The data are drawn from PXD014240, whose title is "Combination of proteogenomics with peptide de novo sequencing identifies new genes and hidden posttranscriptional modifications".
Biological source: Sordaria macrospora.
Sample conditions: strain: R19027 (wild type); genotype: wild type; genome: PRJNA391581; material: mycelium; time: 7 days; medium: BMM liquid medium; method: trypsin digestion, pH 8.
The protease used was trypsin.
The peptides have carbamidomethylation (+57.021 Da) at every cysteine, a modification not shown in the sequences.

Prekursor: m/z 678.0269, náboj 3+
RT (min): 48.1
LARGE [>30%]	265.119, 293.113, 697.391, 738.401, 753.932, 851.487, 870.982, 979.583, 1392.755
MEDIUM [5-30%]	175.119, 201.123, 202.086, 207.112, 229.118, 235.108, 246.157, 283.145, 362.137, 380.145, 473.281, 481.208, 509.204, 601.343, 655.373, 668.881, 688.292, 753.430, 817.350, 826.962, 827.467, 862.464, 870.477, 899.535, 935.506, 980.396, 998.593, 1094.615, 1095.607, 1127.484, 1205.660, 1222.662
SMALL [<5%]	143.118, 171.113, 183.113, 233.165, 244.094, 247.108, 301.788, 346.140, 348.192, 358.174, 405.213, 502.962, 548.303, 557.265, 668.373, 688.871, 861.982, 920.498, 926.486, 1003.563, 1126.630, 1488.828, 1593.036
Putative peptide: YESFIGLQDKLHQNLAR
How sure: confident, 99%
Could also be: none
PTMs: none
Molecular formula: C91H142N26O27
Calculated monoisotopic mass: 2031.0538 Da
Precursor mass error: +2.5 ppm
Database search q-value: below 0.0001
Taxon: Sordaria macrospora
Annotation: y12+ = 1392.755 | a2+ = 265.119 | y6+ = 738.401 | b2+ = 293.113 | y7+ = 851.487 | y8+ = 979.583 | y15++ = 870.477 | y10+ = 1222.662 | y5+ = 601.343 | y13++ = 753.430 | y10-NH3+ = 1205.660 | b3+ = 380.145 | internal SF-CO = 207.112 | y9+ = 1094.615 | b3-H2O+ = 362.137 | internal SF = 235.108 | y4+ = 473.281 | y1+ = 175.119 | b4-H2O+ = 509.204 | y14++ = 826.962 | y2+ = 246.157 | y13-NH3+ = 1488.828 | internal SFIG = 405.213 | y15-NH3++ = 861.982 | y16-NH3++ = 926.486 | internal QD = 244.094 | internal IG = 171.113 | y11++ = 668.373 | internal SFI = 348.192 | internal IG-CO = 143.118